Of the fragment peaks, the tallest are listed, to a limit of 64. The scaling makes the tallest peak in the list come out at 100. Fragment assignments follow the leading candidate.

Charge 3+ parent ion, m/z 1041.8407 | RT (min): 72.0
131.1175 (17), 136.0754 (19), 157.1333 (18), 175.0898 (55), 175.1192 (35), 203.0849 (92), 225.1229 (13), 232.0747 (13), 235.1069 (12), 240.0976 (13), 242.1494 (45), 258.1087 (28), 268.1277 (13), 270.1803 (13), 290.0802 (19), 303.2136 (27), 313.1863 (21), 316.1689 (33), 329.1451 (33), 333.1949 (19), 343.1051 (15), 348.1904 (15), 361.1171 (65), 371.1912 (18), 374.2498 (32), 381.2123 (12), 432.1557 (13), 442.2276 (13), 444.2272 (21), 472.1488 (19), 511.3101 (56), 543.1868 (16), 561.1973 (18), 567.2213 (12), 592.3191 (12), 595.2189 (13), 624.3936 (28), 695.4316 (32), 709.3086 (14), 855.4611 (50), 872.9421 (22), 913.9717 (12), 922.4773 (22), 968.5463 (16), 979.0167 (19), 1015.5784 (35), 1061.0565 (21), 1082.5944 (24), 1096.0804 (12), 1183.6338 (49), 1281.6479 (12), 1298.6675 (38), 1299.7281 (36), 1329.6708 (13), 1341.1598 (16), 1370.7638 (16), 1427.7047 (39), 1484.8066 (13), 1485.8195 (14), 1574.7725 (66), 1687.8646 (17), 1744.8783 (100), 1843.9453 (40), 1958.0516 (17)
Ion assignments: {"y1 +R": 175.1192, "y2 +K": 303.2136, "y3 +A": 374.2498, "y4 +H": 511.3101, "y5 +I": 624.3936, "y6 +A": 695.4316, "y7 +C[+57.0215]": 855.4611, "y8 +L": 968.5463, "y9 +N": 1082.5944, "y10 +T": 1183.6338, "y10^2": 592.3191, "y11 +D": 1298.6675, "y12 +E": 1427.7047, "y13 +F": 1574.7725, "y14 +L": 1687.8646, "y15 +G": 1744.8783, "y15^2": 872.9421, "y16 +V": 1843.9453, "y16^2": 922.4773, "y17^2 +L": 979.0167, "b2 +MA": 203.0849, "b3 +L": 316.1689, "b4 +Q": 444.2272, "y16-NH3^2": 913.9717, "a2": 175.0898, "internal AC[+57.0215]": 232.0747, "internal AY": 235.1069, "internal QE-H2O": 240.0976, "internal LQ": 242.1494, "internal QE": 258.1087, "internal LVG": 270.1803, "internal C[+57.0215]E": 290.0802, "internal ALQ": 313.1863, "internal QEA": 329.1451, "internal EAC[+57.0215]-H2O": 343.1051, "internal AYL": 348.1904, "internal EAC[+57.0215]": 361.1171, "internal LQE": 371.1912, "internal AC[+57.0215]EA": 432.1557, "internal ALQE": 442.2276, "imm(Y)": 136.0754}
Peptide: MALQEAC[+57.0215]EAYLVGLFEDTNLC[+57.0215]AIHAKR
Est. probability: 99%
Runners-up: none close
Formula: C135H215N37O42S3
Precursor error: +0.5 ppm
Source protein: Histone H3.1 (H3C1, P68431)
Position in protein: 91-117
Taxon: Homo sapiens
Observed mass: 3122.500 Da
Order taken from the database: M1-A2, E5-Y10

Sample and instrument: Biological source: Homo sapiens. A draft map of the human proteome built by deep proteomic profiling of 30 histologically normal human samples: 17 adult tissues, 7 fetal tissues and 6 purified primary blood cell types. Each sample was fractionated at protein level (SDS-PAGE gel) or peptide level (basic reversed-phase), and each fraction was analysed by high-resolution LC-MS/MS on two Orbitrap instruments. Sample details: clinical group: histologically normal; time: fetal; material: ovary; extract: basic reversed-phase peptide fractionation; method: basic reversed-phase fractionation, LTQ Orbitrap Elite; fraction: 01. Fragmentation technique: HCD.